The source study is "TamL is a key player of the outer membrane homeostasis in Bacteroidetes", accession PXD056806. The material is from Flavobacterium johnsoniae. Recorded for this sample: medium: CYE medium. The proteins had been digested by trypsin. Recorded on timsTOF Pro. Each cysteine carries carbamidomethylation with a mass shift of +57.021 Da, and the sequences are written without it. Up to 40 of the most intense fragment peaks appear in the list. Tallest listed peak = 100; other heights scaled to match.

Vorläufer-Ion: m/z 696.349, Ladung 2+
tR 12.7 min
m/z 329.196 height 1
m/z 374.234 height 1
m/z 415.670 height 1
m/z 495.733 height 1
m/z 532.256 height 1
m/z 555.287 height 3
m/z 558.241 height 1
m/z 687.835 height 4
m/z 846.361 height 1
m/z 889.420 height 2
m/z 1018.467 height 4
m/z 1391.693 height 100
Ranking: {"TARPEGYNENIK": "very likely"}
PTMs: none | Bonds covered: 4 of 11 | Protein's organism: Flavobacterium johnsoniae | Order not shown by the fragments: T1-R3, P4-E5, G6-N8, N10-K12
Peak assignments:
- 374.234: y3
- 532.256: y9++
- 329.196: b3
- 555.287: b5
- 889.420: b8
- 1018.467: b9
- 558.241: b10-NH3++
- 687.835: parent-NH3++
- 1391.693: parent